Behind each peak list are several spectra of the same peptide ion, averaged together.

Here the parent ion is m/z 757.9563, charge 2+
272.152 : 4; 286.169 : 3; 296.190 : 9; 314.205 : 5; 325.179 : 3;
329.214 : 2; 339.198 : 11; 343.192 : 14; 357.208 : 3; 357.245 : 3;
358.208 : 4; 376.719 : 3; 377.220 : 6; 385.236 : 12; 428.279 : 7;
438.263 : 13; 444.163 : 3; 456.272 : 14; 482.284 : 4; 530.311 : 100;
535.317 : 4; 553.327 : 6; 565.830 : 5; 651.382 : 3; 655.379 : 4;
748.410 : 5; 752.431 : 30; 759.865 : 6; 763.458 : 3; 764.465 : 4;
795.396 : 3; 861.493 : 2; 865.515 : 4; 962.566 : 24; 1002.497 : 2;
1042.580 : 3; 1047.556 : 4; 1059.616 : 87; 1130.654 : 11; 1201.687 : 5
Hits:
  ITVAAPPLPPAALQR 99%
Matched intensity: 86%
Stretches of unproven order: I1-V3, P10-R15
Fragment ions: 530.311 = y10^2+ | 1059.616 = y10 | 752.431 = y7 | 962.566 = y9 | 456.272 = b5 | 343.192 = int(TVAA) | 438.263 = b5-H2O | 385.236 = b4 | 339.198 = int(VAAP) | 1130.654 = y11 | 296.190 = b3-H2O | 428.279 = a5 | 553.327 = b6 | 1201.687 = y12 | 314.205 = b3 | 565.830 = y11^2+ | 865.515 = y8 | 655.379 = y6 | 272.152 = int(TVA) | 535.317 = b6-H2O | 376.719 = y7^2+ | 763.458 = b8 | 357.245 = a4

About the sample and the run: The sample was taken from Zea mays. Method used for fragmentation: CID.